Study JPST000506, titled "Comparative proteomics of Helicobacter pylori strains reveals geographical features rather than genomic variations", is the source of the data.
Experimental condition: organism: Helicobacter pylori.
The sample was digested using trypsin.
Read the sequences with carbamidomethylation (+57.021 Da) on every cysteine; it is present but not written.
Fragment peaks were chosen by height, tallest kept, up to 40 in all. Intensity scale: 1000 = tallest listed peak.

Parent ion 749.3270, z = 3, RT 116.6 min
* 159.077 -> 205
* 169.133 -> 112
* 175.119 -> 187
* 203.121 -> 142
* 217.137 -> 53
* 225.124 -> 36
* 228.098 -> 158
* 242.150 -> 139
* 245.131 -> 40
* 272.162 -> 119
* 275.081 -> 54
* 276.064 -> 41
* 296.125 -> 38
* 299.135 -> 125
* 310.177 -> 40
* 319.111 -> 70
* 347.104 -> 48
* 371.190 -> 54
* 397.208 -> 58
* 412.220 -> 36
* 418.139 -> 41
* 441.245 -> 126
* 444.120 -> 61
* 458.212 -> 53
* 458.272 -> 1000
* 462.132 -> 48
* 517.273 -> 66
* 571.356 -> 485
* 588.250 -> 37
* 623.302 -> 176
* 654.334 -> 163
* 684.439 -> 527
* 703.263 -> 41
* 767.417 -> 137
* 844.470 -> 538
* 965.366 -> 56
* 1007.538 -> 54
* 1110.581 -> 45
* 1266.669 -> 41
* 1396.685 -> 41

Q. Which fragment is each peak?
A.
y1 175.12
b2-NH3 225.12
b2 242.15
internal-CN 275.08
internal-CD 276.06
internal-EGC 347.10
b3 371.19
y4-NH3 441.25
y4 458.27
internal-EGCD 462.13
y5 571.36
b5 588.25
y6 684.44
b6 703.26
y7 844.47
b8 965.37
y8 1007.54

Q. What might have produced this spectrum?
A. IQEGCDFDCNYCIIPSVR 0.99

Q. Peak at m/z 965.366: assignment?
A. Ion b8 is the peak at m/z 965.366: the first 8 residues (IQEGCDFD), charge 1+.

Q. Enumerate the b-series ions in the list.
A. b2, b3, b5, b6 and b8.